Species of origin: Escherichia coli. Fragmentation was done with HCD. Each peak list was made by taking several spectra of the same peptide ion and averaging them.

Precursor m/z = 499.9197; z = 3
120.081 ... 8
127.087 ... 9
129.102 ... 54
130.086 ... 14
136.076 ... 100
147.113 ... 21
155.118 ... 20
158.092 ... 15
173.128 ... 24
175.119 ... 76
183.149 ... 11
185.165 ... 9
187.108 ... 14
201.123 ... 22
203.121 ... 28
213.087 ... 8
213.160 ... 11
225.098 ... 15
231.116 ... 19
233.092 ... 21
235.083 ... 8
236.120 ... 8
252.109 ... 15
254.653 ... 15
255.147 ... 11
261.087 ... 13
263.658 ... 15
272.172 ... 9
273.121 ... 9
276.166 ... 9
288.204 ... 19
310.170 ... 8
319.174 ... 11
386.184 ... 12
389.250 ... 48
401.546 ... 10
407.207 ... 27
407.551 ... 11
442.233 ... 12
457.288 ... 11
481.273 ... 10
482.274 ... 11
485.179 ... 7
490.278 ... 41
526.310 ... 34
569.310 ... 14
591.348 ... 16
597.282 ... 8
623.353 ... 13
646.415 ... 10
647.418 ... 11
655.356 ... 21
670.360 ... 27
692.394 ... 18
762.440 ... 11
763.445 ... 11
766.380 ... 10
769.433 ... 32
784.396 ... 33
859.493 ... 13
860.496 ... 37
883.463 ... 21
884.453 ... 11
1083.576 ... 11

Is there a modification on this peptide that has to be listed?
No, none.

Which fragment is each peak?
175.12 y1+, 288.20 y2+, 389.25 y3+, 526.31 y4+, 263.66 y4++, 655.36 y5+, 784.40 y6+, 883.46 y7+, 442.23 y7++, 1083.58 y9+, 407.55 y10+++, 158.09 y1-NH3+, 254.65 y4-H2O++, 255.15 y4-NH3++, 319.17 y5-H2O++, 766.38 y6-H2O+, 261.09 b2-NH3+, 485.18 b4-NH3+, 597.28 b5-H2O+, 173.13 int(SL-CO), 185.17 int(LV-CO), 201.12 int(SL), 213.16 int(LV), 225.10 int(HS), 252.11 int(NH), 136.08 immonium Y, 884.45 y7+ M+1

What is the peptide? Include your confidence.
#1 YNHSLVEEHTLR | confident